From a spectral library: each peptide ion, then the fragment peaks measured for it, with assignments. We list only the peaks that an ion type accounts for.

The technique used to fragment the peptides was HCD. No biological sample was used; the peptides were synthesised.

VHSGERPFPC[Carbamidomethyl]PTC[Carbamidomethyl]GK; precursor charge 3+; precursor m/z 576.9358
110.071 / 53 = immonium H;
129.102 / 88 = y1-H2O+;
147.113 / 27 = y1+;
204.134 / 42 = y2+;
209.139 / 62 = a2+;
237.134 / 314 = b2+;
324.167 / 32 = b3+;
364.164 / 34 = y3+;
543.913 / 559 = y14+++;
562.266 / 54 = y5+;
570.932 / 399 = prec-H2O+++;
674.322 / 26 = b12-H2O++;
703.320 / 122 = y12++;
737.833 / 51 = y13-H2O++;
738.330 / 53 = y13-NH3++;
746.836 / 999 = y13++;
815.366 / 42 = y14++;
819.354 / 31 = y7+
Estimated probability: 99%

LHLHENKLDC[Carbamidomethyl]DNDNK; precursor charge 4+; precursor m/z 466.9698
129.102 / 645 = y1-H2O+;
147.113 / 209 = y1+;
223.155 / 242 = a2+;
251.150 / 902 = b2+;
261.155 / 768 = y2+;
367.534 / 177 = b9+++;
438.699 / 322 = y14++++;
438.950 / 202 = y14++++ iso1;
459.219 / 227 = b11+++;
462.468 / 174 = prec-H2O++++;
462.715 / 474 = prec-NH3++++;
462.965 / 336 = prec-NH3++++ iso1;
490.225 / 266 = y4+;
501.216 / 173 = y12+++;
535.575 / 460 = b13+++;
538.911 / 448 = y13+++;
584.596 / 999 = y14+++;
605.255 / 296 = y5+;
682.792 / 162 = y11++;
688.323 / 212 = b11++;
751.318 / 220 = y12++
Estimated probability: 99%

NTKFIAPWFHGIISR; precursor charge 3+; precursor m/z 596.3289
110.071 / 216 = immonium H;
120.081 / 250 = immonium F;
159.091 / 100 = immonium W;
175.119 / 97 = y1+;
188.103 / 178 = a2+;
216.098 / 119 = b2+;
230.150 / 106 = TK internal;
233.165 / 184 = FI-CO internal;
256.144 / 102 = PW-CO internal;
261.159 / 184 = FI internal;
284.139 / 195 = PW internal;
326.182 / 74 = b3-H2O+;
341.703 / 391 = y6++;
375.236 / 85 = y3+;
415.235 / 101 = y7++;
460.292 / 73 = KFIA internal;
473.250 / 72 = b4-H2O+;
488.320 / 86 = y4+;
491.260 / 130 = b4+;
508.277 / 129 = y8++;
524.633 / 83 = y13+++;
545.340 / 760 = y5+;
556.803 / 999 = y9++;
590.657 / 93 = prec-NH3+++;
592.321 / 497 = y10++;
648.863 / 94 = y11++;
649.366 / 101 = y11++ iso1;
675.382 / 117 = b6+;
682.399 / 575 = y6+;
722.399 / 179 = y12++;
829.467 / 328 = y7+;
1015.545 / 108 = y8+;
1112.599 / 259 = y9+;
1183.638 / 99 = y10+
Estimated probability: 99%

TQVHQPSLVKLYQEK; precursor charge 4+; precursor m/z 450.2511
110.071 / 354 = immonium H;
129.102 / 999 = y1-H2O+;
130.086 / 165 = y1-NH3+;
136.076 / 192 = immonium Y;
147.113 / 240 = y1+;
185.092 / 92 = PS internal;
230.113 / 256 = b2+;
237.134 / 285 = VH internal;
258.144 / 175 = y2-H2O+;
266.124 / 206 = HQ internal;
276.155 / 144 = y2+;
298.177 / 99 = PSL internal;
365.192 / 281 = QVH internal;
386.202 / 97 = y3-H2O+;
387.186 / 140 = y3-NH3+;
404.212 / 114 = y3+;
404.731 / 169 = y6++;
466.238 / 127 = b4+;
490.608 / 203 = y12+++;
554.324 / 195 = y9++;
567.277 / 505 = y4+;
602.849 / 392 = y10++;
657.873 / 185 = y11-H2O++;
658.370 / 321 = y11-NH3++;
680.361 / 540 = y5+;
808.457 / 392 = y6+;
907.523 / 127 = y7+
Estimated probability: 99%

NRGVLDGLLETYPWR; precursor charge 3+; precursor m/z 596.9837
136.076 / 216 = immonium Y;
175.119 / 270 = y1+;
215.139 / 98 = LE-CO internal;
229.629 / 123 = y3++;
243.134 / 115 = LE internal;
256.144 / 82 = PW-CO internal;
271.151 / 54 = b2+;
284.139 / 122 = PW internal;
286.140 / 42 = LDG internal;
344.173 / 95 = y2-NH3+;
361.198 / 76 = y2+;
427.241 / 122 = b4+;
441.224 / 367 = y3-NH3+;
458.251 / 696 = y3+;
540.326 / 78 = b5+;
604.287 / 56 = y4-NH3+;
621.314 / 334 = y4+;
655.352 / 413 = b6+;
684.379 / 54 = a7+;
695.349 / 44 = b7-NH3+;
712.373 / 999 = b7+;
722.361 / 666 = y5+;
797.463 / 596 = a8+;
808.438 / 41 = b8-NH3+;
825.458 / 866 = b8+;
833.393 / 226 = y6-H2O+;
851.404 / 599 = y6+;
910.547 / 114 = a9+;
938.541 / 116 = b9+;
946.477 / 53 = y7-H2O+;
964.489 / 202 = y7+;
1067.582 / 42 = b10+
Estimated probability: 99%